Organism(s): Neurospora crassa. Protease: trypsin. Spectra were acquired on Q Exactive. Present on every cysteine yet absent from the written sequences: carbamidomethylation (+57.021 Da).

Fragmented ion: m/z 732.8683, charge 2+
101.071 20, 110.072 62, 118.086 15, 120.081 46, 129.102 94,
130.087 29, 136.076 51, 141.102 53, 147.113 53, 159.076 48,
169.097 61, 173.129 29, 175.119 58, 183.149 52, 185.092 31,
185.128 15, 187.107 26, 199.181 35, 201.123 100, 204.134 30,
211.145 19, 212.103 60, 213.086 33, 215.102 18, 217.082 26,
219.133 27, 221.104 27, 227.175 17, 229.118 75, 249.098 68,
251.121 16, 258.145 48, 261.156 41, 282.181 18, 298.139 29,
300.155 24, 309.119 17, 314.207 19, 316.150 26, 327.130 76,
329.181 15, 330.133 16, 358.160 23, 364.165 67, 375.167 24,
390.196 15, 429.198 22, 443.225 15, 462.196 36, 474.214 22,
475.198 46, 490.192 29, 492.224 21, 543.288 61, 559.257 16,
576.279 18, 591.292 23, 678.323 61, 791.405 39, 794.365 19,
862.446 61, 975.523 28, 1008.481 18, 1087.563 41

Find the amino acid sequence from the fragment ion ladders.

Neutral precursor mass: 1463.722 Da, from m/z 732.8683 at charge 2+.

The y series is read from the C-terminus and starts from water plus a proton (19.018):
y1 147.113: +128.095 = K
y2 204.134: +57.021 = G
y3 364.165: +160.031 = C(+57.02)
y4 492.224: +128.059 = Q
y5 591.292: +99.068 = V
y6 678.323: +87.031 = S
y7 791.405: +113.082 = L/I
y8 862.446: +71.041 = A
y9 975.523: +113.077 = L/I
What is left from the last y ion to MH+: 489.21 = unidentified residues

b ladder, read from the N-terminal end, beginning with a proton (1.007):
b2 213.086: +212.079 = tentatively D + P, order unknown
b3 327.130: +114.044 = N
b4 490.192: +163.062 = Y

From these steps alone: [212.079 Da]NYLALSVQCGK. Leu and Ile weigh the same, so both are written L.

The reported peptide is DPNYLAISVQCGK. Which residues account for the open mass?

The gap of 212.079 is DP, calculated 212.080.
The peptide's calculated mass is 1463.708 Da.

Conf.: probable
Fragment annotation: 101.071 = immonium Q | 129.102 = y1-18 | 130.087 = y1-17 | 136.076 = immonium Y | 147.113 = y1 | 185.092 = a2 | 187.107 = y2-17 | 204.134 = y2 | 213.086 = b2 | 309.119 = b3-18 | 327.130 = b3 | 364.165 = y3 | 375.167 = internal-PNY | 462.196 = a4 | 474.214 = y4-18 | 475.198 = y4-17 | 490.192 = b4 | 492.224 = y4 | 591.292 = y5 | 678.323 = y6 | 791.405 = y7 | 862.446 = y8 | 975.523 = y9